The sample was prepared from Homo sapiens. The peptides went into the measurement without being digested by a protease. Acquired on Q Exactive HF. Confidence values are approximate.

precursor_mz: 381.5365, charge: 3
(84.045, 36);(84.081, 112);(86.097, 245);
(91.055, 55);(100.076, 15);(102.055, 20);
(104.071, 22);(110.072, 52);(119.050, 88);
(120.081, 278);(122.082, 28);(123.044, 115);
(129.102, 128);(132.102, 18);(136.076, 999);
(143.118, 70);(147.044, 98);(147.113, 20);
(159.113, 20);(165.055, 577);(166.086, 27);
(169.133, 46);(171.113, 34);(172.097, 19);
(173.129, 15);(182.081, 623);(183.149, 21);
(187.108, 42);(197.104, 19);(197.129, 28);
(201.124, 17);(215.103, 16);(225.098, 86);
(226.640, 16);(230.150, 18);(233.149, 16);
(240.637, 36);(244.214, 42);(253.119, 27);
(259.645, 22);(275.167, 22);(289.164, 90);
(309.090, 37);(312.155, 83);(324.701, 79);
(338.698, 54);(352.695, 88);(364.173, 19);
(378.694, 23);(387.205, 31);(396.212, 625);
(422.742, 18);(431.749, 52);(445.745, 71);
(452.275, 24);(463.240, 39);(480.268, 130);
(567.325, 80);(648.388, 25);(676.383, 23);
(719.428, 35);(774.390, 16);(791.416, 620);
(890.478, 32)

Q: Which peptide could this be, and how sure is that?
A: SHRVPVDVAY - 0.99

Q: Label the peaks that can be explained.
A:
110.072 imm H
136.076 imm Y
143.118 VA-CO internal
169.133 VP-CO internal
171.113 VA internal
182.081 y(1)
187.108 VD-CO internal
197.104 a(2)
197.129 VP internal
215.103 VD internal
225.098 b(2)
240.637 b(4) 2+
253.119 y(2)
289.164 b(5) 2+
312.155 PVD internal
338.698 b(6) 2+
364.173 b(3)-NH3
387.205 b(7)-H2O 2+
396.212 b(7) 2+
445.745 b(8) 2+
452.275 a(4)
463.240 b(4)-NH3
480.268 b(4)
676.383 b(6)
774.390 b(7)-NH3
791.416 b(7)
890.478 b(8)

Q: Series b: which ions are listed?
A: b2, b4, b5, b6, b7 and b8.

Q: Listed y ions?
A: y1 and y2.